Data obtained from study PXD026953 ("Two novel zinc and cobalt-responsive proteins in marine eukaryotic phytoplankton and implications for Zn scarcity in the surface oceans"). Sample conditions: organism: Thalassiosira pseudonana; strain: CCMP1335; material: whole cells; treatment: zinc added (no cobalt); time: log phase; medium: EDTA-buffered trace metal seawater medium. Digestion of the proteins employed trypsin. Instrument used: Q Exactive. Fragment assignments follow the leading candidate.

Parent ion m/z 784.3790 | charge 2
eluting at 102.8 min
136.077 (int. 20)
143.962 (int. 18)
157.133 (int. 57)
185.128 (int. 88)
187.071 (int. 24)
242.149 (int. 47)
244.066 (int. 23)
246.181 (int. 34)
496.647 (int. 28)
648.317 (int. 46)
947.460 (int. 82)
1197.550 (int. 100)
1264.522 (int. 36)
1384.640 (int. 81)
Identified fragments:
136.077,immonium Y
157.133,a(2)+
185.128,b(2)+
187.071,GE internal
242.149,b(3)+
246.181,y(2)+
648.317,y(6)+
947.460,y(9)+
1197.550,y(11)+
Top hit: ALGESYDAISEADVK (90%)
Modifications: none | Share of listed intensity explained: 73% | Backbone bonds with an ion: 6 of 14 | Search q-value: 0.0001 | From protein: Peptidase M16 N-terminal domain-containing protein (THAPSDRAFT_23111, B8C5T0) | Protein positions: 379-393 | Order not fixed by the main ion series: A1-L2, S5-Y6, D7-I9, S10-D13, V14-K15